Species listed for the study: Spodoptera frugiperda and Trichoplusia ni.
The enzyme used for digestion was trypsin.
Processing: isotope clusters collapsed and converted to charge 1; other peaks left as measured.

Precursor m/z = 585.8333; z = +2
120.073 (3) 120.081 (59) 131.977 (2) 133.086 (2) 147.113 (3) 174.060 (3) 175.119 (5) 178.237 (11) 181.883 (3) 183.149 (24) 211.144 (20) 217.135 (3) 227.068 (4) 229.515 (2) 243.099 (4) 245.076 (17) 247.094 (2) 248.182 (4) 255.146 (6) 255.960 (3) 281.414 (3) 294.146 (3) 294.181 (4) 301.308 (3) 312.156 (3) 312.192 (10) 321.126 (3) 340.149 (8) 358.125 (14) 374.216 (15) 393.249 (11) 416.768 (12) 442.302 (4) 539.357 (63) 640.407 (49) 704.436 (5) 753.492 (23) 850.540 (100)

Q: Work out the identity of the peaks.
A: y1 (147.113), y4 (442.302), y5 (539.357), y6 (640.407), y7 (753.492), y8 (850.540), b1 (174.060), b2 (321.126), y6-NH3++ (312.192), y8-H2O++ (416.768), internal-PL-CO (183.149), internal-PL (211.144), internal-PPV (294.181), internal-PPVV (393.249), imm F (120.081)

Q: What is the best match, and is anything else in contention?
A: [Acetyl]-MFPLTPPVVK (almost certain)

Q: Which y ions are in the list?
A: y1, y4, y5, y6, y7 and y8.

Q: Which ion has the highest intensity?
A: m/z 850.540 is y8: the last 8 residues (PLTPPVVK), charge 1+.